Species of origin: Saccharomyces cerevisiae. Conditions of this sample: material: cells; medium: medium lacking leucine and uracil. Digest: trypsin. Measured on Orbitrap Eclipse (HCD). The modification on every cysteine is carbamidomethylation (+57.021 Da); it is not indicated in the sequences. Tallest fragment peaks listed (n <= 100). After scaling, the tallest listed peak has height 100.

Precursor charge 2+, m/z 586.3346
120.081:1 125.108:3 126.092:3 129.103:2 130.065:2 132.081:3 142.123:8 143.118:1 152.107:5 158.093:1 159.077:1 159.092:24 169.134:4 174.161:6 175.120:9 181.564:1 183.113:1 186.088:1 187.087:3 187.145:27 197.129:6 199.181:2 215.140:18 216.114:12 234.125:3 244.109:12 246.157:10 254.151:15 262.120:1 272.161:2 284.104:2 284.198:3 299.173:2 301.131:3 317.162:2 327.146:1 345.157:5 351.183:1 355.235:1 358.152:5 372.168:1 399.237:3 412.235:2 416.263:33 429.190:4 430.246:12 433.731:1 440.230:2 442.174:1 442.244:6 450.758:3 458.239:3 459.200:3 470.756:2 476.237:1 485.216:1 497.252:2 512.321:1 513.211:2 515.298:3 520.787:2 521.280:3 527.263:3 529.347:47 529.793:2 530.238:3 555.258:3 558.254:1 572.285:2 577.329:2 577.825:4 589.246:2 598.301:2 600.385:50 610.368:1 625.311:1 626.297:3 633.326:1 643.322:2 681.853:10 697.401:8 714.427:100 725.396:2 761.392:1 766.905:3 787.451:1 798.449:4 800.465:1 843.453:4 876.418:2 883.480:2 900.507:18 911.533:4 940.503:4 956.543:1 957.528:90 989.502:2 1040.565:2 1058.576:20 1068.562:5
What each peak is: 126.092 [Imm-K(ac)-NH3]; 143.118 [Imm-K(ac)]; 158.093 [y1-NH3]; 159.077 [int TG]; 159.092 [Imm-W]; 175.120 [y1]; 186.088 [int NA]; 187.145 [a2]; 197.129 [b2-H2O]; 215.140 [b2]; 216.114 [int GW-CO]; 244.109 [int GW]; 246.157 [y2]; 254.151 [b3-H2O]; 272.161 [b3]; 284.198 [int IK[Acetyl]]; 299.173 [int NAI]; 301.131 [int WN]; 327.146 [int TGW-H2O]; 345.157 [int TGW]; 355.235 [int AIK[Acetyl]]; 358.152 [int GWN]; 372.168 [int WNA]; 399.237 [y3-NH3]; 416.263 [y3]; 429.190 [int GWNA]; 430.246 [a4]; 440.230 [b4-H2O]; 442.244 [y7-NH3²⁺]; 450.758 [y7²⁺]; 458.239 [b4]; 459.200 [int TGWN]; 470.756 [y8-NH3²⁺]; 512.321 [y4-NH3]; 520.787 [y9-H2O²⁺]; 521.280 [y9-NH3²⁺]; 529.347 [y4]; 529.793 [y9²⁺]; 555.258 [b5-NH3]; 572.285 [b5]; 577.329 [parent-H2O²⁺]; 577.825 [parent-NH3²⁺]; 600.385 [y5]; 625.311 [b6-H2O]; 626.297 [b6-NH3]; 643.322 [b6]; 697.401 [y6-NH3]; 714.427 [y6]; 883.480 [y7-NH3]; 900.507 [y7]; 940.503 [y8-NH3]; 957.528 [y8]; 1040.565 [y9-H2O]; 1058.576 [y9]
Possible peptides:
#1 LTGWNAIK[Acetyl]AR, probability 0.99
Modified residues: acetylation on K8; Molecular formula: C53H86N16O14; Monoisotopic mass: 1170.6509 Da; Explained intensity: 83%; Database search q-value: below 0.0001; Protein match: Homocitrate synthase, cytosolic isozyme (LYS20, P48570); Residues: 340-349; Organism: Saccharomyces cerevisiae; Measured neutral mass: 1170.655 Da; Order not fixed by the main ion series: none